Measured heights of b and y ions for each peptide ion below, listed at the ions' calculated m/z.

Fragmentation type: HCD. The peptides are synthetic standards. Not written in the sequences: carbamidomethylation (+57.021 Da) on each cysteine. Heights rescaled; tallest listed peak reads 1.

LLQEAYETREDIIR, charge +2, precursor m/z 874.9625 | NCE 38
175.119 (1.000) <y1>
401.287 (0.881) <y3>
1348.638 (0.738) <b11>
633.328 (0.277) <y10++>
451.756 (0.266) <y7++>
227.175 (0.249) <b2>
1461.722 (0.187) <b12>
645.357 (0.167) <y5>
484.277 (0.154) <b4>
761.878 (0.147) <y12++>
355.234 (0.120) <b3>
288.203 (0.107) <y2>

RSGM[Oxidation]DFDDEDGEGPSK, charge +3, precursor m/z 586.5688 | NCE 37
563.224 (1.000) <b5>
388.219 (0.704) <y4>
689.310 (0.622) <y7>
574.283 (0.586) <y6>
147.113 (0.369) <y1>
448.197 (0.341) <b4>
301.162 (0.323) <b3>
818.353 (0.288) <y8>
1048.406 (0.248) <y10>
933.380 (0.227) <y9>
331.198 (0.218) <y3>

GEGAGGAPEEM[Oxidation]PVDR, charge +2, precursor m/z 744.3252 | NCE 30
988.440 (1.000) <y8>
494.724 (0.374) <y8++>
486.267 (0.205) <y4>
244.093 (0.196) <b3>
1173.521 (0.167) <y11>
500.210 (0.104) <b7>
1059.478 (0.104) <y9>
1116.499 (0.098) <y10>
633.302 (0.089) <y5>
187.071 (0.088) <b2>
175.119 (0.078) <y1>
762.345 (0.063) <y6>
315.130 (0.063) <b4>
372.151 (0.047) <b5>
290.146 (0.043) <y2>
530.242 (0.041) <y9++>
891.388 (0.040) <y7>
429.173 (0.038) <b6>
587.264 (0.034) <y11++>

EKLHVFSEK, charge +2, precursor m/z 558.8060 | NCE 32
510.256 (1.000) <y4>
746.383 (0.980) <y6>
147.113 (0.854) <y1>
609.324 (0.818) <y5>
859.467 (0.784) <y7>
363.187 (0.531) <y3>
371.229 (0.513) <b3>
258.145 (0.471) <b2>
494.285 (0.399) <y8++>
373.695 (0.339) <y6++>
430.237 (0.264) <y7++>
276.155 (0.217) <y2>
508.288 (0.192) <b4>
607.356 (0.139) <b5>
970.499 (0.122) <b8>
841.457 (0.114) <b7>
754.425 (0.075) <b6>
421.232 (0.024) <b7++>
987.562 (0.020) <y8>

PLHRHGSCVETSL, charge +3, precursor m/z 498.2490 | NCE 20
681.323 (1.000) <b12++>
637.807 (0.609) <b11++>
587.283 (0.424) <b10++>
132.102 (0.387) <y1>
219.134 (0.335) <y2>
522.761 (0.074) <b9++>
320.182 (0.047) <y3>
449.224 (0.045) <y4>
573.272 (0.018) <y10++>
641.802 (0.014) <y11++>
473.227 (0.011) <b8++>
211.144 (0.009) <b2>

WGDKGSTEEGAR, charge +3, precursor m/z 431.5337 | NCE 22
553.757 (1.000) <y11++>
432.220 (0.681) <y4>
303.178 (0.380) <y3>
561.263 (0.162) <y5>
525.247 (0.114) <y10++>
431.190 (0.113) <b8++>
467.733 (0.068) <y9++>
806.364 (0.061) <y8>
331.659 (0.055) <y6++>
175.119 (0.042) <y1>
662.310 (0.037) <y6>
495.712 (0.028) <b9++>
246.156 (0.027) <y2>
281.135 (0.025) <y5++>
861.374 (0.024) <b8>
366.669 (0.022) <b7++>
216.614 (0.021) <y4++>
732.331 (0.020) <b7>
749.342 (0.019) <y7>
631.283 (0.018) <b6>
244.108 (0.018) <b2>
544.251 (0.014) <b5>
272.629 (0.012) <b5++>
316.145 (0.005) <b6++>
524.223 (0.005) <b10++>
359.135 (0.004) <b3>
375.175 (0.003) <y7++>
403.686 (0.002) <y8++>
152.092 (0.002) <y3++>

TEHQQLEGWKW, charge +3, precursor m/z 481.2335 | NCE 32
624.274 (1.000) <b5>
333.192 (0.811) <y2>
496.215 (0.518) <b4>
576.293 (0.403) <y4>
368.156 (0.376) <b3>
205.097 (0.279) <y1>
705.336 (0.277) <y5>
737.358 (0.214) <b6>
312.640 (0.130) <b5++>
519.271 (0.113) <y3>
818.420 (0.078) <y6>
231.098 (0.077) <b2>
248.611 (0.077) <b4++>

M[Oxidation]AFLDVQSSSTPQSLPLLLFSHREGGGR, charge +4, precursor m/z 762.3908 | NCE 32
932.513 (1.000) <y17++>
719.899 (0.745) <y13++>
622.011 (0.368) <y17+++>
819.957 (0.342) <y15++>
366.148 (0.197) <b3>
594.259 (0.182) <b5>
219.080 (0.167) <b2>
693.328 (0.142) <b6>
883.987 (0.130) <y16++>
776.441 (0.102) <y14++>
821.386 (0.077) <b7>
1026.553 (0.075) <y19++>
983.037 (0.066) <y18++>
1113.585 (0.065) <y21++>
479.232 (0.053) <b4>
614.831 (0.049) <y11++>
655.694 (0.044) <y18+++>
1070.069 (0.038) <y20++>
558.289 (0.034) <y10++>
346.183 (0.034) <y4>
480.269 (0.032) <y13+++>
175.119 (0.028) <y1>
908.418 (0.025) <b8>
671.373 (0.025) <y12++>
501.747 (0.019) <y9++>
475.226 (0.016) <y5>
768.386 (0.011) <y7>
1177.614 (0.010) <y22++>
1183.530 (0.010) <b11>
1002.486 (0.010) <y9>
1115.570 (0.008) <y10>
995.450 (0.008) <b9>
631.327 (0.007) <y6>
517.963 (0.005) <y14+++>
428.213 (0.004) <y8++>
289.162 (0.004) <y3>

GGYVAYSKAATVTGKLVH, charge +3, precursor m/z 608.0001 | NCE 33
278.114 (1.000) <b3>
156.077 (0.996) <y1>
723.409 (0.509) <y14++>
654.393 (0.450) <y6>
255.145 (0.291) <y2>
996.584 (0.260) <y10>
553.346 (0.251) <y5>
606.359 (0.249) <y12++>
687.891 (0.243) <y13++>
925.547 (0.227) <y9>
854.509 (0.193) <y8>
772.943 (0.169) <y15++>
753.462 (0.167) <y7>
377.182 (0.166) <b4>
562.843 (0.151) <y11++>
327.700 (0.145) <y6++>
368.229 (0.132) <y3>
448.219 (0.081) <b5>
968.484 (0.067) <b10>
496.324 (0.051) <y4>
1069.531 (0.049) <b11>
897.446 (0.047) <b9>
498.795 (0.039) <y10++>
1211.711 (0.035) <y12>
377.235 (0.033) <y7++>
611.282 (0.033) <b6>
1124.679 (0.030) <y11>
427.758 (0.029) <y8++>
115.050 (0.021) <b2>
277.176 (0.020) <y5++>
698.314 (0.019) <b7>
248.666 (0.016) <y4++>
449.227 (0.015) <b9++>
826.409 (0.014) <b8>
463.277 (0.011) <y9++>

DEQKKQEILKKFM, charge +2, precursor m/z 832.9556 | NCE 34
425.222 (1.000) <y3>
684.896 (0.691) <b11++>
758.430 (0.691) <b12++>
245.077 (0.515) <b2>
553.317 (0.469) <y4>
1112.595 (0.442) <b9>
999.511 (0.386) <b8>
620.848 (0.382) <b10++>
297.127 (0.366) <y2>
373.135 (0.349) <b3>
886.427 (0.340) <b7>
629.325 (0.224) <b5>
757.384 (0.215) <b6>
1164.681 (0.176) <y9>
666.401 (0.173) <y5>
646.892 (0.130) <y10++>
1240.690 (0.125) <b10>
775.442 (0.117) <y12++>
501.230 (0.090) <b4>
1036.586 (0.087) <y8>
500.259 (0.086) <b8++>
556.801 (0.084) <b9++>
908.527 (0.075) <y7>
1292.776 (0.071) <y10>
150.058 (0.067) <y1>
710.921 (0.061) <y11++>
779.485 (0.048) <y6>